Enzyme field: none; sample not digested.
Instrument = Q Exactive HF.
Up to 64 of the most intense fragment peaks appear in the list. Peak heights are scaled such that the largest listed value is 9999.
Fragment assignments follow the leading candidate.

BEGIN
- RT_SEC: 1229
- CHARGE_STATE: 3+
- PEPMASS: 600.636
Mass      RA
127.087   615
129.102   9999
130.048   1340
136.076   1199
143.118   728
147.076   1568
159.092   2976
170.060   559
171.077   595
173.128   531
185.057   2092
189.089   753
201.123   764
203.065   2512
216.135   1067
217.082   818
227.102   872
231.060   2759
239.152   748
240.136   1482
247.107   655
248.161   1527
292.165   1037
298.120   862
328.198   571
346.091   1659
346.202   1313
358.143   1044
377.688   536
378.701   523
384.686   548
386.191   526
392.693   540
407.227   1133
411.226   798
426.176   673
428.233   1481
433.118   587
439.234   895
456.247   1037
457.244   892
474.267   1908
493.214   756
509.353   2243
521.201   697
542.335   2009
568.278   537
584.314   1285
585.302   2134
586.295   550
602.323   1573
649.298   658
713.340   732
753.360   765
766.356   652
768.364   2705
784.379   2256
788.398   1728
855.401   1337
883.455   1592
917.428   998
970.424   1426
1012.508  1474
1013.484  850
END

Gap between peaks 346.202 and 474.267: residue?
Observed difference: 128.065. Matching residue: glutamine (Q). Residue mass: 128.059.

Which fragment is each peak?
147.08 = y1 +Q | 346.20 = y3 +KA | 474.27 = y4 +Q | 602.32 = y5 +Q | 788.40 = y6 +W | 917.43 = y7 +E | 240.14 = b2 +(pyro)-QK | 584.31 = b5 +KES | 713.34 = b6 +E | 784.38 = b7 +A | 392.69 = b7++ | 883.46 = b8 +V | 1012.51 = b9 +E | 130.05 = y1-NH3 | 328.20 = y3-H2O | 457.24 = y4-NH3 | 585.30 = y5-NH3 | 386.19 = y6-NH3++ | 766.36 = b7-H2O | 159.09 = imm(W) | 586.30 = y5-NH3 M+1

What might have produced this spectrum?
(pyro)-QKKESEAVEWQQKAQ (confidence 0.99)

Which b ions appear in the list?
b2, b5, b6, b7, b8 and b9.

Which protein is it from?
Moesin (MSN, P26038), residues 436 to 450.